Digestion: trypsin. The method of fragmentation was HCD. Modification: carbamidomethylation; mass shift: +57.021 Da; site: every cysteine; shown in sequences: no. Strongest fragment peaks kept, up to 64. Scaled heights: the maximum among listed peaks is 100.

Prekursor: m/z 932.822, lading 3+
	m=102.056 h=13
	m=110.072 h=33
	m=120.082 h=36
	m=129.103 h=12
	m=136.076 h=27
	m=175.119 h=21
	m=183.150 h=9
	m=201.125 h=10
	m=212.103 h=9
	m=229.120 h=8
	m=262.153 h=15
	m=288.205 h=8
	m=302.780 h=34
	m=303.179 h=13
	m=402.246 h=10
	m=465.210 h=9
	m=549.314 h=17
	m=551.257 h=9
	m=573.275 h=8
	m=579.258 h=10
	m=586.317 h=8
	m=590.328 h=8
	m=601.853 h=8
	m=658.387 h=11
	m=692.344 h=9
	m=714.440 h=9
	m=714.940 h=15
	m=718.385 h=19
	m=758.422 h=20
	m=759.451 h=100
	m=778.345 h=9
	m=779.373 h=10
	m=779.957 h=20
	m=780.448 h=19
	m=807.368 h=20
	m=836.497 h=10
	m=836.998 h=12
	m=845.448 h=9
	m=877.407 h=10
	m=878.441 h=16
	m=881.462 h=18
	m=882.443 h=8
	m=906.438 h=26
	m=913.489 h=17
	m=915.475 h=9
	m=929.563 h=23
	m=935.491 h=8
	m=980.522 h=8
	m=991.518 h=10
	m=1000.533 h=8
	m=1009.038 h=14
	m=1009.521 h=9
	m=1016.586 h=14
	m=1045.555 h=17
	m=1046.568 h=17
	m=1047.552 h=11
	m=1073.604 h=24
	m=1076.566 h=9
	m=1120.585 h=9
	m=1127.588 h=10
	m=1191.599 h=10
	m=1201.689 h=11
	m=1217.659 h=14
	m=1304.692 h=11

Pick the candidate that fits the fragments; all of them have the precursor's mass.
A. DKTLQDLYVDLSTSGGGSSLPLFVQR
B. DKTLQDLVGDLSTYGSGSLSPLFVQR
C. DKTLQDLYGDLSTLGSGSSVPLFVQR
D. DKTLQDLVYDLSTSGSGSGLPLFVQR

D - DKTLQDLVYDLSTSGSGSGLPLFVQR. Matching the b and y ions to the spectrum gives 10 for A, 7 for B, 6 for C and 14 for D.

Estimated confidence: very strong, 99%
Ions assigned: 120.082 imm(F); 136.076 imm(Y); 175.119 y1; 303.179 y2; 402.246 y3; 549.314 y4; 586.317 b5; 759.451 y6; 913.489 b8; 929.563 y8; 1016.586 y9; 1073.604 y10; 1076.566 b9; 1191.599 b10; 1217.659 y12; 1304.692 b11